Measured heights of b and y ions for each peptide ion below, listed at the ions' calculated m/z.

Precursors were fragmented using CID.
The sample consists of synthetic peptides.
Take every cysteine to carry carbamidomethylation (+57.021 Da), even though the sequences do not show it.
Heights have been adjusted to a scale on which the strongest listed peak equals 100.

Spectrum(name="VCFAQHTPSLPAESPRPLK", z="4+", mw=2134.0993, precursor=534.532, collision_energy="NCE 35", masses=[260.106,349.221,372.168,407.175,413.743,422.692,431.250,464.933,497.788,510.619,553.306,571.277,576.985,597.846,610.404,626.007,646.372,663.672,679.351,696.896,697.436,765.425], heights=[12,5,2,2,1,8,4,2,10,3,1,9,6,1,1,100,33,1,18,2,4,2], label=["b2","y6++","b6++","b3","y7++","b7++","y12+++","y13+++","y9++","y14+++","y15+++","b10++","y16+++","y11++","y5","y17+++","y12++","b18+++","y18+++","y13++","y6","y14++"])

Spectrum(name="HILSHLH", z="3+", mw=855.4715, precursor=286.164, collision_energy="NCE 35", masses=[156.077,203.614,226.137,247.130,251.150,269.161,294.666,303.672,351.208,360.214,364.234,406.220,451.266,493.252], heights=[63,79,5,26,100,100,42,37,26,95,42,42,16,21], label=["y1","y3++","b4++","y4++","b2","y2","b5++","y5++","b6++","y6++","b3","y3","b4","y4"])

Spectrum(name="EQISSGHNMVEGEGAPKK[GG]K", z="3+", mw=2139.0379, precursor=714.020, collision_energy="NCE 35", masses=[258.108,307.703,343.221,371.193,371.732,389.251,427.194,436.253,464.764,492.714,517.346,529.285,542.248,578.820,602.278,606.769,614.398,635.280,644.340,685.436,699.801,701.361,728.312,739.337,742.457,763.831,769.891,798.402,812.357,841.918,853.380,871.500,876.404,885.434,928.521,941.976,984.420,997.473,1057.564,1083.489,1156.632,1212.531,1269.553,1398.595], heights=[7,11,3,19,5,7,2,4,31,2,3,16,1,11,1,1,62,2,7,12,2,10,3,2,29,3,28,54,3,38,3,4,9,78,17,100,2,11,9,4,4,3,1,2], label=["b2","y4++","y5++","b3","y6++","y2","b8++","y7++","y8++","b9++","y3","y9++","b10++","y10++","b6","b11++","y4","b12++","y11++","y5","b13++","y12++","b14++","b7","y6","b15++","y13++","y14++","b16++","y15++","b8","y7","b17++","y16++","y8","y17++","b9","b18++","y9","b10","y10","b11","b12","b13"])

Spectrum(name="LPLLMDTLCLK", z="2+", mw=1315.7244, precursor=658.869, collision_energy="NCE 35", masses=[211.144,260.197,324.228,420.228,437.312,533.312,553.801,568.353,602.327,634.359,683.380,749.386,784.427,880.427,897.511,993.511,1057.542,1106.595,1170.626,1203.648], heights=[10,2,24,9,12,7,3,8,100,17,10,35,3,76,4,43,3,26,3,3], label=["b2","y2","b3","y3","b4","y4","y9++","b5","y10++","y5","b6","y6","b7","y7","b8","y8","b9","y9","b10","y10"])